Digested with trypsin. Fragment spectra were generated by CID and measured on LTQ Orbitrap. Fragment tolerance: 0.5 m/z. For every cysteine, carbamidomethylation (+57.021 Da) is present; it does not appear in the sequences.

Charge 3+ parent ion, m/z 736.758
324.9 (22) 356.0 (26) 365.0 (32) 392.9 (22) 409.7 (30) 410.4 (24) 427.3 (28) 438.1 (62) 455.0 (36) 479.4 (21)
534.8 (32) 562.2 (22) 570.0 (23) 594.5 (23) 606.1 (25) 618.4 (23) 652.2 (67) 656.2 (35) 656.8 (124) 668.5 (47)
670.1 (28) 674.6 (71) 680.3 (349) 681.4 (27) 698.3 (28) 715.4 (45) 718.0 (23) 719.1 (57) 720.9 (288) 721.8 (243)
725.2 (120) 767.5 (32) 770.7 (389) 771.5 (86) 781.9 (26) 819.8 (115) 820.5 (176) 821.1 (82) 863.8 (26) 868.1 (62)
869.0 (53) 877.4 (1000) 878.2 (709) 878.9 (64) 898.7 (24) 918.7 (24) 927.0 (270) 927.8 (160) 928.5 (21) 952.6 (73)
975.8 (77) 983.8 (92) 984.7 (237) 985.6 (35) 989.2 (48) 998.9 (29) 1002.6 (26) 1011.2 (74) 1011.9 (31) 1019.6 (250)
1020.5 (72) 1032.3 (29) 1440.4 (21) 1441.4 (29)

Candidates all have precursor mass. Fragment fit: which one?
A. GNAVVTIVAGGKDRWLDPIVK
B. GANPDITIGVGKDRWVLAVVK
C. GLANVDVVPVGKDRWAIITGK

C: GLANVDVVPVGKDRWAIITGK. Matched b and y ions by option: 4 for A, 7 for B and 14 for C.

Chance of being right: 99%
Fragment matches: y16²⁺ 877.4 | y14²⁺ 770.7 | y19³⁺ 680.3 | y13²⁺ 720.9 | y17²⁺ 927.0 | y19²⁺ 1019.6 | y18³⁺ 656.8 | y15²⁺ 819.8 | y18²⁺ 983.8 | b18²⁺ 952.6 | y10²⁺ 594.5